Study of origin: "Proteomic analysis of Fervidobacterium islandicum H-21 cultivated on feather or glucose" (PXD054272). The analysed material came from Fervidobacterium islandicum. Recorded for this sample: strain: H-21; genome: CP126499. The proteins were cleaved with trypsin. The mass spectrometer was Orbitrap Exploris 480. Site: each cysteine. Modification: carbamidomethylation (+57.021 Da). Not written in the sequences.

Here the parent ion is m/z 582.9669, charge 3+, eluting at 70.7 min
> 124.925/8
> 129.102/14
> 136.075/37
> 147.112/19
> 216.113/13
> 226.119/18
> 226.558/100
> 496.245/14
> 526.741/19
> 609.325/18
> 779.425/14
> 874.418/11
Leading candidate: GWNKYVGYGLIDAYK (90%)
Formula: C84H119N19O22
Monoisotopic mass: 1745.8777 Da
Precursor mass error: +0.7 ppm
From protein: S8 family serine peptidase (NA23_05775, A0AAI8CLQ9)
Protein positions: 421-435
Precursor neutral mass: 1745.879 Da
Termini: one end was not made by the enzyme
Order not fixed by the main ion series: G1-Y8, G9-L10, D12-Y14
Peak assignments:
129.102: y1-H2O
136.075: imm Y
147.112: y1
216.113: a2
496.245: y4
609.325: y5
779.425: y7